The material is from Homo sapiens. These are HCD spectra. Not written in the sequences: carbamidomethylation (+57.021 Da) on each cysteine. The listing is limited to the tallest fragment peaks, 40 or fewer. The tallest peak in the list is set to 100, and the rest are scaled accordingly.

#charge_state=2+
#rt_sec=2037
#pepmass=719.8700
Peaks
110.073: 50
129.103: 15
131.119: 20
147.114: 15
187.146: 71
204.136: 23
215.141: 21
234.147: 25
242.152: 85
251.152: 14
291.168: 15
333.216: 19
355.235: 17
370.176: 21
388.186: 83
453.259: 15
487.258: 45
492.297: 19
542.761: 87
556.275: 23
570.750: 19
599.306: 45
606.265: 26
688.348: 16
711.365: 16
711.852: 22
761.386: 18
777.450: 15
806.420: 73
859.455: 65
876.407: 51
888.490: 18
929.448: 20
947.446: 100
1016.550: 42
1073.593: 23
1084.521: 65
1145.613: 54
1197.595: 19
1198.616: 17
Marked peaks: {"y1": 147.11, "y2": 204.14, "y3": 291.17, "y7": 761.39, "y8": 876.41, "y9": 947.45, "y10": 1084.52, "y10²⁺": 542.76, "y11": 1197.60, "y11²⁺": 599.31, "b2": 242.15, "b3": 355.24, "b4": 492.30, "y1-H2O": 129.10, "y9-H2O": 929.45, "parent-NH3²⁺": 711.37, "LH internal": 251.15, "imm. H": 110.07}
Rank 1: LQLHADVENQSGK (firm, 99%)
Explained intensity: 48%
Cleavages seen: 8 of 12
From protein: Arrestin domain-containing protein 1 (ARRDC1, Q8N5I2)
Location: 183-195
Measured neutral mass: 1437.725 Da
Residues the ladder does not order: L1-Q2, V7-Q10